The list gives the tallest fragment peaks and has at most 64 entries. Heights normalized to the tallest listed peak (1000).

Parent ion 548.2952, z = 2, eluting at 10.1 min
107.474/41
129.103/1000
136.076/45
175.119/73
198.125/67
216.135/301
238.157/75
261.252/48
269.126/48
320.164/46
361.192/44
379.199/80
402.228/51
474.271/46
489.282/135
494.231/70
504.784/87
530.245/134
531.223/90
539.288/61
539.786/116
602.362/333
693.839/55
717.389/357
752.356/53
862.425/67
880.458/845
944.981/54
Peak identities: {"129.103": "y1-H2O", "136.076": "imm(Y)", "198.125": "b2-H2O", "216.135": "b2", "361.192": "b3-H2O", "379.199": "b3", "489.282": "y4", "494.231": "b4", "504.784": "y8++", "539.288": "precursor-H2O++", "539.786": "precursor-NH3++", "602.362": "y5", "717.389": "y6", "862.425": "y7-H2O", "880.458": "y7"}
Ranking:
1) SKYDLGREK	very strong, 99%
Modifications: none
Formula: C47H78N14O16
Theoretical neutral mass: 1094.5720 Da
Precursor error: +3.5 ppm
Share of listed intensity explained: 82%
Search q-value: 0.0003
Protein: Valine--tRNA ligase (valS, A0A1M6FKP0)
Precursor neutral mass: 1094.576 Da
Order taken from the database: G6-K9

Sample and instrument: The analysed material came from Desulfofundulus sp. TPOSR. Sample details: strain: TPOSR (DSM 110707); genome: GCF_011393055.1; material: cells; treatment: lactate (20 mM) as electron donor; time: mid-exponential phase. Cleaved with trypsin. The fragmentation method was HCD, and the measurements were made on Orbitrap Exploris 480.